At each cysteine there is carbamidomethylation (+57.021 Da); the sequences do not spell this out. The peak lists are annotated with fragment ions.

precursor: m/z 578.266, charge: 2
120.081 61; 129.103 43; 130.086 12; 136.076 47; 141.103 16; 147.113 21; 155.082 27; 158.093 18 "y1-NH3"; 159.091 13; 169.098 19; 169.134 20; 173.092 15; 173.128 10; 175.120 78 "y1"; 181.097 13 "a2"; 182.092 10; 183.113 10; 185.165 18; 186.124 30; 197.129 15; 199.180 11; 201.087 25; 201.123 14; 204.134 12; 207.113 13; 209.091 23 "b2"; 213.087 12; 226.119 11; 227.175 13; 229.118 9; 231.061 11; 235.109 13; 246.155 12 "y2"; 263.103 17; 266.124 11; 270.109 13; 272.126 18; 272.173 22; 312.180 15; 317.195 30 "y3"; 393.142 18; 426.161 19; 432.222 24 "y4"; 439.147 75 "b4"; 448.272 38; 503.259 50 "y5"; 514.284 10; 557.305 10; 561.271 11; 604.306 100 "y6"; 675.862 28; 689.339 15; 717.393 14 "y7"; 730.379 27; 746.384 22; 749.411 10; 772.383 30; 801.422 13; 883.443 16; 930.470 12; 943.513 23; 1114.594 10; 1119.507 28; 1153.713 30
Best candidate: [Gln->pyro-Glu]-QPDDLTADAAR
Estimated confidence: 99%
PTMs: cyclisation to pyroglutamate on the N-terminus; Elemental formula: C47H74N14O20; Calculated monoisotopic mass: 1154.5204 Da; Explained intensity: 30%; Bond coverage: 8 of 10; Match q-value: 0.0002; Species: Streptomyces rimosus; Order not fixed by the main ion series: Q1-P2

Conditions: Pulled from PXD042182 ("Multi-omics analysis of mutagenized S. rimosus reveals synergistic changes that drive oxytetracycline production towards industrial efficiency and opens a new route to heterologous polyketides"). The sample derives from Streptomyces rimosus subsp. rimosus. Conditions of this sample: material: cells. Peptides were produced with trypsin as the protease. Spectra were acquired on Q Exactive HF. Fragment m/z values are singly charged equivalents where a charge could be assigned, and as recorded otherwise.